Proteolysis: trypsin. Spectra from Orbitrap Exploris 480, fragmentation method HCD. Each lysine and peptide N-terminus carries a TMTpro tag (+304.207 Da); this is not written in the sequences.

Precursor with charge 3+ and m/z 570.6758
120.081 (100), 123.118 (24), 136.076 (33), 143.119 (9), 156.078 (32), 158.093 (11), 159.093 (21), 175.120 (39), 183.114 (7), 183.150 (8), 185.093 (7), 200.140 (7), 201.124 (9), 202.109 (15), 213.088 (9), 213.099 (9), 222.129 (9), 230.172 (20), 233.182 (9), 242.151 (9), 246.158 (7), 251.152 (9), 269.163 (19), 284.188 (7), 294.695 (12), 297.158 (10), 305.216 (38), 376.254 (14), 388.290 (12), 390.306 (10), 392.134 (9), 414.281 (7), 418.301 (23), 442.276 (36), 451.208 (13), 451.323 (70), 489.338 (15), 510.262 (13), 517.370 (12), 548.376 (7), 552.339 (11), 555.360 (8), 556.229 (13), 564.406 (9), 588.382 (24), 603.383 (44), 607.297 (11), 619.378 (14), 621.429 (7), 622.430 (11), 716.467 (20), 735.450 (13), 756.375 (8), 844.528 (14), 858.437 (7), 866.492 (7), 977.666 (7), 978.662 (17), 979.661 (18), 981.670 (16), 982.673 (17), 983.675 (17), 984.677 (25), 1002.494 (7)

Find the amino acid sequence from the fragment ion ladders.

Neutral mass 1709.006 Da (precursor m/z 570.6758, 3+).

y-ion series, C-terminus onward, starting at 19.018 (water plus a proton):
y1 451.323: +432.305 = K(+304.21)
y2 588.382: +137.059 = H
y3 735.450: +147.068 = F
y4 866.492: +131.042 = M
Subtract the last y ion from the whole peptide (MH+): 843.52 = an open gap

b series (read from the N-terminus; start 1.007, a proton):
b1 376.254: +375.247 = A with the terminal +304.21
b2 489.338: +113.084 = L/I
b3 603.383: +114.045 = N
b4 716.467: +113.084 = L/I
b5 844.528: +128.061 = Q

Peptide: AINLQMFHK | calculated mass: 1708.994 Da. The ladders do not distinguish L from I.

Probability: 99%
Marked peaks:
* 120.081 = imm(F)
* 294.695 = y2++
* 305.216 = tag ion
* 376.254 = b1
* 451.323 = y1
* 489.338 = b2
* 588.382 = y2
* 603.383 = b3
* 716.467 = b4
* 735.450 = y3
* 844.528 = b5
* 866.492 = y4